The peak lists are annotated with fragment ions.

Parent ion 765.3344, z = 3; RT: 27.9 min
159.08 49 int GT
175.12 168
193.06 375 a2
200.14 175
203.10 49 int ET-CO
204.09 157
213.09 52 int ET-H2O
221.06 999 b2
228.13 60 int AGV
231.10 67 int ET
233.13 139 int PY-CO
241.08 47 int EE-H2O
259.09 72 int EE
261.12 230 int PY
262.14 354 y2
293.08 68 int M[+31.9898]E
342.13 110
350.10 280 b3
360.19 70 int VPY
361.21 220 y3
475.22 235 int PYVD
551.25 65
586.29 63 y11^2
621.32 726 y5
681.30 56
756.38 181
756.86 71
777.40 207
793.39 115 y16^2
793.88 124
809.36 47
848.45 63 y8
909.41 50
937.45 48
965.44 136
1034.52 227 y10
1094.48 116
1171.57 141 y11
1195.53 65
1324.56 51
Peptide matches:
1. GM[+31.9898]EETEGTNAAHGEAGVPYVDK (40%)
Observed mass: 2292.981 Da

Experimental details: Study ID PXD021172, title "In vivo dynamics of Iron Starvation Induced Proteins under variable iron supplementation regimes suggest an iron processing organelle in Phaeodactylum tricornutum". The sample comes from Phaeodactylum tricornutum. Proteins were subjected to digestion with trypsin. Acquisition was done on Q Exactive Plus.